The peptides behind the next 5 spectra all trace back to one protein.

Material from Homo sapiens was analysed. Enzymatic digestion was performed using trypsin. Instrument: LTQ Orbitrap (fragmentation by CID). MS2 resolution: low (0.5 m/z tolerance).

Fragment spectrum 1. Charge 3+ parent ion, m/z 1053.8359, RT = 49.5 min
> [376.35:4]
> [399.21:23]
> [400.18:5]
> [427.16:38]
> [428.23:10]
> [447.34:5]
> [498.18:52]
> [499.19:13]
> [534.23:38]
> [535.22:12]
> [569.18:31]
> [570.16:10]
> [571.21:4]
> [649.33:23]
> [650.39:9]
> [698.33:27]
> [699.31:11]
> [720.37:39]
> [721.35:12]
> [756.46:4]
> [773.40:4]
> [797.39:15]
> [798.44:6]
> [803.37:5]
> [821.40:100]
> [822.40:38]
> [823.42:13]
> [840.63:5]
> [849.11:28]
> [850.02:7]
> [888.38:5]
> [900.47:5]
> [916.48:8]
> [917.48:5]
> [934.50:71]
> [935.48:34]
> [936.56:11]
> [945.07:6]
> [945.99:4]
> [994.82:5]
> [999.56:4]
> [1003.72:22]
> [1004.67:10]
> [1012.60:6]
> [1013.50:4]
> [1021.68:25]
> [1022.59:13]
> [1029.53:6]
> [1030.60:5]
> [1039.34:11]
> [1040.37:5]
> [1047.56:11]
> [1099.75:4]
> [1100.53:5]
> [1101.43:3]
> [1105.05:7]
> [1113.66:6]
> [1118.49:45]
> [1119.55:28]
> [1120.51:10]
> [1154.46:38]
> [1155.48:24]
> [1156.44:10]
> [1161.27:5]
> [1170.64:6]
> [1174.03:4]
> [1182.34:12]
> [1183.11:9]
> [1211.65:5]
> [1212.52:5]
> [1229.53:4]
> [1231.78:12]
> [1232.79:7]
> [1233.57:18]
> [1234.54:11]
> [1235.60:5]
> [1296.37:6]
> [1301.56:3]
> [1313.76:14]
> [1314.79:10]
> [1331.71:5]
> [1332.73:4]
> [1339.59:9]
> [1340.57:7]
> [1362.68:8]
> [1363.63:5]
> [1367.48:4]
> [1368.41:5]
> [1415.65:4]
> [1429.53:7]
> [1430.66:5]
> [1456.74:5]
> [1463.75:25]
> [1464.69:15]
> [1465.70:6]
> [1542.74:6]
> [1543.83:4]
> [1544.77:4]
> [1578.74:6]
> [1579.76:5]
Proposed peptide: [-17.0265]-QTDVAAEVKNDGKNQDTEDALLTADSAQTK (prob. 99%)
Assignments:
376.35 → y3 +QTK
447.34 → y4 +A
534.23 → y5 +S
649.33 → y6 +D
720.37 → y7 +A
821.40 → y8 +T
934.50 → y9 +L
1047.56 → y10 +L
1118.49 → y11 +A
1233.57 → y12 +D
1362.68 → y13 +E
1463.75 → y14 +T
1578.74 → y15 +D
1003.72 → y19^2
1182.34 → y22^2 +KND
1231.78 → y23^2 +V
1331.71 → y25^2 +AE
427.16 → b4
498.18 → b5 +A
569.18 → b6 +A
698.33 → b7 +E
797.39 → b8 +V
1154.46 → b11 +KND
1339.59 → b13 +GK
849.11 → b16^2 +NQD
1021.68 → b19^2 +TED
1113.66 → b21^2 +AL
1313.76 → b25^2
1456.74 → b28^2 +SAQ
803.37 → y8-H2O
916.48 → y9-H2O
1029.53 → y10-H2O
399.21 → a4 or b8^2
428.23 → b4+i
499.19 → b5+i
535.22 → y5+i
570.16 → b6+i
650.39 → y6+i
699.31 → b7+i
721.35 → y7+i
798.44 → b8+i
822.40 → y8+i
935.48 → y9+i
1119.55 → y11+i
1155.48 → b11+i
1234.54 → y12+i
1340.57 → b13+i
1363.63 → y13+i
1464.69 → y14+i
1579.76 → y15+i

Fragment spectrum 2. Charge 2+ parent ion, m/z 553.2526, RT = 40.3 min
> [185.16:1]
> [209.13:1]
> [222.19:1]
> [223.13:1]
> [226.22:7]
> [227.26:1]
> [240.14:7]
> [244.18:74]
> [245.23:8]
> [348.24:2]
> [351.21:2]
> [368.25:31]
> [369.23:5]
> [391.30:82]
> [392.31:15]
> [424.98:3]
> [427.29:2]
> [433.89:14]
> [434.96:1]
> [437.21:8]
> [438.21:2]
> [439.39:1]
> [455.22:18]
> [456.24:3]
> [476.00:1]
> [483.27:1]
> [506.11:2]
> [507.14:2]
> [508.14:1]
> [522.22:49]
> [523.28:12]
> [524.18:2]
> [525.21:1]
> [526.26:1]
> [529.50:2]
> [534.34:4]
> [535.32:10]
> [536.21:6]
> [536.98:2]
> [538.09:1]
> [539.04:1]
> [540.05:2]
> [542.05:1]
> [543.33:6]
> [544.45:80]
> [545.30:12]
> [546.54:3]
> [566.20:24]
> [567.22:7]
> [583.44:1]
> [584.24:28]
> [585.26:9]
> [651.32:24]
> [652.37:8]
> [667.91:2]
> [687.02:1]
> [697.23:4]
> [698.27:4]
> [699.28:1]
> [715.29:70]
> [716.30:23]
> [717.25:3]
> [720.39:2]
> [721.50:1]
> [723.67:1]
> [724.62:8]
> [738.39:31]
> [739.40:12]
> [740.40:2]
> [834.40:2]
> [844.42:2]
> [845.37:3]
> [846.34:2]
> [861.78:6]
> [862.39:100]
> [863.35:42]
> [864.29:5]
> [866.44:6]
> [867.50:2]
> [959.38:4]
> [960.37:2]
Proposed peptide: [-17.0265]-QQQSEMFPK (prob. 99%)
Assignments:
244.18 → y2 +PK
391.30 → y3 +F
522.22 → y4 +M
651.32 → y5 +E
738.39 → y6 +S
866.44 → y7 +Q
433.89 → y7^2
240.14 → b2 +[-17.0265]-QQ
368.25 → b3 +Q
455.22 → b4 +S
584.24 → b5 +E
715.29 → b6 +M
862.39 → b7 +F
959.38 → b8 +P
226.22 → y2-H2O
351.21 → b3-NH3
437.21 → b4-H2O
566.20 → b5-H2O
697.23 → b6-H2O
844.42 → b7-H2O
845.37 → b7-NH3
834.40 → a7
544.45 → precursor-H2O^2
369.23 → b3+i
392.31 → y3+i
456.24 → b4+i
523.28 → y4+i
585.26 → b5+i
652.37 → y5+i
716.30 → b6+i
739.40 → y6+i
846.34 → b7-NH3+i
863.35 → b7+i
867.50 → y7+i
960.37 → b8+i

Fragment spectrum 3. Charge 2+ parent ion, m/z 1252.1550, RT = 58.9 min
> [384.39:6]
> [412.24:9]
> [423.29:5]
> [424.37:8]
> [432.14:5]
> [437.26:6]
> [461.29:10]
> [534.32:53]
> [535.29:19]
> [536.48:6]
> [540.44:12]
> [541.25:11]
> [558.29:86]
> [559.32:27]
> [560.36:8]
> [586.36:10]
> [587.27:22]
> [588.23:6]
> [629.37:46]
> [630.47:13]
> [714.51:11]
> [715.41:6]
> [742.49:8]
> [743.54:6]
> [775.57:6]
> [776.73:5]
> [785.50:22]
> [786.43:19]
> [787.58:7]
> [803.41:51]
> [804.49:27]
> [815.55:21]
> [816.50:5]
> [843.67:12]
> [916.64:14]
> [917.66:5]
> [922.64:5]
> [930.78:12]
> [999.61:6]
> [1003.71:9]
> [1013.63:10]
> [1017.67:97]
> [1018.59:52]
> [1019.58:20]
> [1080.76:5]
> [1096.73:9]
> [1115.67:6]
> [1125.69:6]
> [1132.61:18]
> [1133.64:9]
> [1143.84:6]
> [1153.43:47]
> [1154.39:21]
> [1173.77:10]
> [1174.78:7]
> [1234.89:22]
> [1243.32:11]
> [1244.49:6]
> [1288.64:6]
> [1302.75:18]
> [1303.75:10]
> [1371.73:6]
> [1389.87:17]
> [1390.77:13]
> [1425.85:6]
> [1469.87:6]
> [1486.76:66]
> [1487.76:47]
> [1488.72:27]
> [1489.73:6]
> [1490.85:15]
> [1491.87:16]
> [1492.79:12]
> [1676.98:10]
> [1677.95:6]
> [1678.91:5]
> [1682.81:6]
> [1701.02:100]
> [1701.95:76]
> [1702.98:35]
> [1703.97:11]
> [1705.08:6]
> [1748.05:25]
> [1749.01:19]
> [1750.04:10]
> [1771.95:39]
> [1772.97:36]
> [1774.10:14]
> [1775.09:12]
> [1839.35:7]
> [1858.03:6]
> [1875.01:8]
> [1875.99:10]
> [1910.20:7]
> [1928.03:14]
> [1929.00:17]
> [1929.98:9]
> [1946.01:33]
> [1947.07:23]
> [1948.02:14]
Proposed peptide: [-17.0265]-QSPPGPGKAPLTSGIDSSTLAPSNLK (prob. 99%)
Assignments:
461.29 → y4
558.29 → y5 +P
629.37 → y6 +A
742.49 → y7 +L
843.67 → y8 +T
1017.67 → y10 +SS
1132.61 → y11 +D
1302.75 → y13 +GI
1389.87 → y14 +S
1490.85 → y15 +T
1701.02 → y17 +PL
1771.95 → y18 +A
1153.43 → y24^2
803.41 → b9
1013.63 → b11 +PL
1486.76 → b16
1875.01 → b20
1946.01 → b21 +A
999.61 → y10-H2O
1115.67 → y11-NH3
1682.81 → y17-H2O
432.14 → b5-H2O
586.36 → b7-H2O
587.27 → b7-NH3
714.51 → b8-H2O
785.50 → b9-H2O
1096.73 → b12-H2O
1469.87 → b16-NH3
1858.03 → b20-NH3
1928.03 → b21-H2O
1243.32 → precursor-H2O^2
559.32 → y5+i
588.23 → b7-NH3+i
630.47 → y6+i
804.49 → b9+i
1018.59 → y10+i
1133.64 → y11+i
1303.75 → y13+i
1390.77 → y14+i
1487.76 → b16+i
1491.87 → y15+i
1701.95 → y17+i
1772.97 → y18+i
1875.99 → b20+i
1947.07 → b21+i

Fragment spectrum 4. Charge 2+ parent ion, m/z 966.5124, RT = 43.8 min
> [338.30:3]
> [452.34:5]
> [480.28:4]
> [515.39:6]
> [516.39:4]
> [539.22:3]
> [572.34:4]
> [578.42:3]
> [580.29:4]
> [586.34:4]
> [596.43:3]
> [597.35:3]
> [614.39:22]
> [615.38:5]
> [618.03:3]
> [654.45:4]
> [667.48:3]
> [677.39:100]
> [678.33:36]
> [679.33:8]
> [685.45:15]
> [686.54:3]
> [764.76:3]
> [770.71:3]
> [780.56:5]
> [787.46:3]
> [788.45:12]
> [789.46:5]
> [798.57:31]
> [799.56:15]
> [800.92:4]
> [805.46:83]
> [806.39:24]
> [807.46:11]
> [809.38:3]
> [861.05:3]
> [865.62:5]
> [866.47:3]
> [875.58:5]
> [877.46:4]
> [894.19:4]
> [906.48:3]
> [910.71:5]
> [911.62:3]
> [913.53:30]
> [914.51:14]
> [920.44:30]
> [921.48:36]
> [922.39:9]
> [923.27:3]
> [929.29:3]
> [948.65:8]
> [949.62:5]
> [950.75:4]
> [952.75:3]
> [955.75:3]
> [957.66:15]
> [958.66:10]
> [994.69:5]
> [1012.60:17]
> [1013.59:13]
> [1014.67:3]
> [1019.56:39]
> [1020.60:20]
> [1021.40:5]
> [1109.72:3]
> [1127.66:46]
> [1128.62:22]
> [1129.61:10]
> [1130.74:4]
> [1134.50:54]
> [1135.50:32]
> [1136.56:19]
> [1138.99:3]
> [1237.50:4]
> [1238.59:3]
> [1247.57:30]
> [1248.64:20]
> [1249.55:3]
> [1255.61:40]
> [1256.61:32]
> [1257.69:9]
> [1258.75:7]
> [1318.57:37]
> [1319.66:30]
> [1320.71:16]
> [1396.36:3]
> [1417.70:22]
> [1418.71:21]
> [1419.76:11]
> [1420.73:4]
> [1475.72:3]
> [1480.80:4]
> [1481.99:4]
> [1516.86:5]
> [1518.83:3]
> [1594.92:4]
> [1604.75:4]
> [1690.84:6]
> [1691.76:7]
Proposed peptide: LKSSVVALDVDQPGANYR (prob. 99%)
Assignments:
338.30 → y2 +YR
452.34 → y3 +N
580.29 → y5 +GA
677.39 → y6 +P
805.46 → y7 +Q
920.44 → y8 +D
1019.56 → y9 +V
1134.50 → y10 +D
1247.57 → y11 +L
1318.57 → y12 +A
1417.70 → y13 +V
1516.86 → y14 +V
1690.84 → y16 +SS
515.39 → b5
614.39 → b6 +V
685.45 → b7 +A
798.57 → b8 +L
913.53 → b9 +D
1012.60 → b10 +V
1127.66 → b11 +D
1255.61 → b12 +Q
1480.80 → b15 +PGA
1594.92 → b16 +N
787.46 → y7-H2O
788.45 → y7-NH3
596.43 → b6-H2O
667.48 → b7-H2O
780.56 → b8-H2O
994.69 → b10-H2O
1109.72 → b11-H2O
586.34 → a6
957.66 → precursor-H2O^2
615.38 → b6+i
678.33 → y6+i
686.54 → b7+i
789.46 → y7-NH3+i
799.56 → b8+i
806.39 → y7+i
914.51 → b9+i
1013.59 → b10+i
1020.60 → y9+i
1128.62 → b11+i
1135.50 → y10+i
1248.64 → y11+i
1256.61 → b12+i
1319.66 → y12+i
1418.71 → y13+i
1481.99 → b15+i
1691.76 → y16+i

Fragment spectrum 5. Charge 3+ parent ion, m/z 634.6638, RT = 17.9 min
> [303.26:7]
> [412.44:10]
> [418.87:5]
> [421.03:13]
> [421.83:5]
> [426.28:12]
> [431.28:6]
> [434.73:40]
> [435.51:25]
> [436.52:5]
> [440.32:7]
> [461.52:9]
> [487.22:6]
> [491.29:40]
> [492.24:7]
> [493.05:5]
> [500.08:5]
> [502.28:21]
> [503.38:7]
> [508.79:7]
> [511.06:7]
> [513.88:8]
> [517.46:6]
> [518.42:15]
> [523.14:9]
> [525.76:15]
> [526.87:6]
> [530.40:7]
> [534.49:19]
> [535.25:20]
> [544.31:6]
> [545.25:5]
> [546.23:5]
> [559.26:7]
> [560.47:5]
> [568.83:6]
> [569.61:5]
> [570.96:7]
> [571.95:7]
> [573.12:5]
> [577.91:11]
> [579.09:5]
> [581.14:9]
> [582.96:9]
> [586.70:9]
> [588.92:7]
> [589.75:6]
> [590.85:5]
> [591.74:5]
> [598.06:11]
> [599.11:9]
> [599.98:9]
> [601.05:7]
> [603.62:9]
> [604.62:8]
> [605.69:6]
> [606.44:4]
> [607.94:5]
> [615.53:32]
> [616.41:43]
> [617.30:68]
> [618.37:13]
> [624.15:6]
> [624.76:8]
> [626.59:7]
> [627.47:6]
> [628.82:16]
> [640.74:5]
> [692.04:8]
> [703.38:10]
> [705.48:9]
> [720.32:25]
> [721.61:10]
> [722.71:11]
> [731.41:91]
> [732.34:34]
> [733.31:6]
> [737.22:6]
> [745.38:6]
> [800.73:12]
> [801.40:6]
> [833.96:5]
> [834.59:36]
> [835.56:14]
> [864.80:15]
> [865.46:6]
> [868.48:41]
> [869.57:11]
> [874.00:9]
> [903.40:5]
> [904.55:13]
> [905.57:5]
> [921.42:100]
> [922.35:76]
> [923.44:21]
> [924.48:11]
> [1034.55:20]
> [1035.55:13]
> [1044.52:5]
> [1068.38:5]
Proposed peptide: RPVSYQHLSNSMAQKR (prob. 99%)
Assignments:
303.26 → y2 +KR
431.28 → y3 +Q
502.28 → y4 +A
720.32 → y6 +SM
834.59 → y7 +N
921.42 → y8 +S
461.52 → y8^2
1034.55 → y9 +L
440.32 → b4
731.41 → b6 +YQ
868.48 → b7 +H
434.73 → b7^2
491.29 → b8^2 +L
535.25 → b9^2 +S
800.73 → b14^2
525.76 → b9-H2O^2
582.96 → b10-H2O^2 or y15^3
703.38 → y6-NH3 or a6
628.82 → precursor-H2O^3
503.38 → y4+i
732.34 → b6+i
835.56 → y7+i
869.57 → b7+i
1035.55 → y9+i

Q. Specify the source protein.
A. Zinc finger protein 217 (ZNF217, O75362).

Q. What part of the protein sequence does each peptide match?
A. QTDVAAEVKNDGKNQDTEDALLTADSAQTK (526-555), QSPPGPGKAPLTSGIDSSTLAPSNLK (794-819), QQQSEMFPK (836-844), LKSSVVALDVDQPGANYR (920-937), RPVSYQHLSNSMAQKR (1015-1030).

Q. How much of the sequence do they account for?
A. The peptides include 99 of the 1048 residues of the protein (9%).